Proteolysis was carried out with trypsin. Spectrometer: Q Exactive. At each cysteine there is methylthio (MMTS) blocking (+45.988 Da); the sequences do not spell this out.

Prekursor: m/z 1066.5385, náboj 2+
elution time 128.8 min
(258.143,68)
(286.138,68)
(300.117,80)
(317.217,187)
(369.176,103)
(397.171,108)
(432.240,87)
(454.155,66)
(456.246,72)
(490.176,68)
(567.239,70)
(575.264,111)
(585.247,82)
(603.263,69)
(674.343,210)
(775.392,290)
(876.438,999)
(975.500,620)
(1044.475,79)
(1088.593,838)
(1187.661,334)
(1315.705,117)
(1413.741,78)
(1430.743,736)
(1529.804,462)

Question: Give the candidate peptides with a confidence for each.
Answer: STEN(deam)GIVDQVLVTTNQDGLK
Estimated probability: 95%

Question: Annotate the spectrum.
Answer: 317.217 y3 | 432.240 y4 | 674.343 y6 | 775.392 y7 | 876.438 y8 | 975.500 y9 | 1088.593 y10 | 1187.661 y11 | 1315.705 y12 | 1430.743 y13 | 1529.804 y14 | 490.176 b5 | 603.263 b6 | 1044.475 b10 | 1413.741 y13-NH3 | 300.117 b3-H2O | 585.247 b6-H2O | 575.264 a6 | 286.138 internal N(deam)GI | 456.246 internal IVDQ

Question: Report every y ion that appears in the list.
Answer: y3, y4, y6, y7, y8, y9, y10, y11, y12, y13 and y14.